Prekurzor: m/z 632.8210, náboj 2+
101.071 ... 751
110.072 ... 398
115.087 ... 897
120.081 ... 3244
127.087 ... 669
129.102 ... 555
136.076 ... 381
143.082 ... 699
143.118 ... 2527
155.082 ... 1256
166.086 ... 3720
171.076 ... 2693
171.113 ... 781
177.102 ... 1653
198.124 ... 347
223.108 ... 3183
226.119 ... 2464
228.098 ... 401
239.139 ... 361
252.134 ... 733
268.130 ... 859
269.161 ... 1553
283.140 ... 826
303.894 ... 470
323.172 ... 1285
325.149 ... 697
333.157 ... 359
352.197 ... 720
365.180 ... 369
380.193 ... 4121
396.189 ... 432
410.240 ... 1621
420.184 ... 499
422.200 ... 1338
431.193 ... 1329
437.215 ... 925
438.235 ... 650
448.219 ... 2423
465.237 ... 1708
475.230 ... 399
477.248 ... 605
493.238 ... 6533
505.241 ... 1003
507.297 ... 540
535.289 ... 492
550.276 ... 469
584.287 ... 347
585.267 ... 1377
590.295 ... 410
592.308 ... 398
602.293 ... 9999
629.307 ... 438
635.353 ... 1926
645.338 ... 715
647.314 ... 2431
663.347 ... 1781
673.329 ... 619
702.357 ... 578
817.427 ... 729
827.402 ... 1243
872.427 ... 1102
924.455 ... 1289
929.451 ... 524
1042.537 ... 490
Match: GLP[Oxidation]GPPGPQGESR
Chance of being right: 0.40
Fragment matches:
101.071	imm Q
143.118	a(2)
171.113	b(2)
323.172	b(4)-H2O
410.240	a(5)
431.193	y(4)-NH3
438.235	b(5)
448.219	y(4)
507.297	a(6)
535.289	b(6)
592.308	b(7)
673.329	y(6)
817.427	b(9)
827.402	y(8)
924.455	y(9)

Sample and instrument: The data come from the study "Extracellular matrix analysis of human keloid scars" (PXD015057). Organism: Homo sapiens. Conditions of this sample: material: dermis (de-epithelialized skin); extract: 4 M guanidine hydrochloride (integral ECM fraction). Proteins were subjected to digestion with trypsin. The measurements were made on Q Exactive.